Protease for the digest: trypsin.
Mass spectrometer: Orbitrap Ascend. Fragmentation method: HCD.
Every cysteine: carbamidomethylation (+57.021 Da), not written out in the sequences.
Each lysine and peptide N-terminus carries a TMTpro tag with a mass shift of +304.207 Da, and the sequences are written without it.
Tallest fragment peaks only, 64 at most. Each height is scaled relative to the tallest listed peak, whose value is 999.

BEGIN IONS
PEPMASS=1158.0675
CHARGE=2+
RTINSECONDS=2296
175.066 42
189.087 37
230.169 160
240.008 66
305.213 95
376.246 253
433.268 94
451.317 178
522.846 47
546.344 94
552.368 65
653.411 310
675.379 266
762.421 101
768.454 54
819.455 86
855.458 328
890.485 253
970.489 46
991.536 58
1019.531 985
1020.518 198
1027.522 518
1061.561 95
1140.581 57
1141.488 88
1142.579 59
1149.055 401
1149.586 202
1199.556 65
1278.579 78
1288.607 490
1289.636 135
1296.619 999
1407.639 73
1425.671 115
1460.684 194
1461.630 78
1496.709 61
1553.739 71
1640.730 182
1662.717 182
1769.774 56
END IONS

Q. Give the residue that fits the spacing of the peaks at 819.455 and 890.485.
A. That is a gap of 71.030, so it matches alanine (A) (residue mass 71.037).

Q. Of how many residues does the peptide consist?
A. Peptide length = 18 residues.

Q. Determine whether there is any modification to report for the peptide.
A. No reportable modification.

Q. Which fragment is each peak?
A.
- intact tag, 305.213
- b1, 376.246
- b2, 433.268
- y1, 451.317
- b3, 546.344
- y2, 552.368
- y3, 653.411
- b5, 762.421
- y4, 768.454
- b6, 819.455
- y5, 855.458
- b7, 890.485
- y6, 970.489
- a8, 991.536
- b8, 1019.531
- y7, 1027.522
- prec-H2O²⁺, 1149.055
- prec-NH3²⁺, 1149.586
- y9, 1199.556
- b11, 1288.607
- y10, 1296.619
- y11-H2O, 1407.639
- y11, 1425.671
- b13, 1460.684
- y12, 1496.709
- y13, 1553.739
- y14, 1640.730
- b15, 1662.717
- y15, 1769.774

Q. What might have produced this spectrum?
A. {"AGLESGAEPGDGDSDTTK": "99%"}